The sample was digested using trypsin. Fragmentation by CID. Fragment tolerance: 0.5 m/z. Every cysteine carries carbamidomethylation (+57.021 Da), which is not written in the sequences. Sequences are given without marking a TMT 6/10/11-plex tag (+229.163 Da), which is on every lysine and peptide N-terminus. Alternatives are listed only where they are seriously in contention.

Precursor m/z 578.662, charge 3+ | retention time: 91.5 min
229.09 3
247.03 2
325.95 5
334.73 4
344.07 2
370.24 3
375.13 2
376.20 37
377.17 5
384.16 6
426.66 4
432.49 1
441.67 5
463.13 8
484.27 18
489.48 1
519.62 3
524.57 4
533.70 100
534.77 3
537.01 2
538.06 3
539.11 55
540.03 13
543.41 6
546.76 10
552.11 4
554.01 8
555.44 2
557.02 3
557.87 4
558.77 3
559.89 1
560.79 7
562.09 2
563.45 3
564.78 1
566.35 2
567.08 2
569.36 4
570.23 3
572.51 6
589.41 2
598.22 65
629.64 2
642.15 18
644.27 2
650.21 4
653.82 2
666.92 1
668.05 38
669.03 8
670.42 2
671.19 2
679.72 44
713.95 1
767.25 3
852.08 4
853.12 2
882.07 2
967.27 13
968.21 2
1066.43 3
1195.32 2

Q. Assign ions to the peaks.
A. 334.73 is y3²⁺, 370.24 is b5²⁺, 376.20 is y1, 377.17 is y1+i, 384.16 is y4²⁺, 426.66 is b6²⁺, 441.67 is y5²⁺, 484.27 is b7²⁺, 533.70 is b8²⁺, 539.11 is y2, 540.03 is y2+i, 546.76 is y7²⁺, 598.22 is b9²⁺, 642.15 is b4, 650.21 is y3-H2O, 668.05 is y3, 669.03 is y3+i, 679.72 is b10²⁺, 767.25 is y4, 967.27 is b7, 968.21 is b7+i, 1066.43 is b8

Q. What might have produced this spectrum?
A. VSPEPLDVEYK, 99%

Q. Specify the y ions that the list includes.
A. y1, y2, y3, y4, y5 and y7.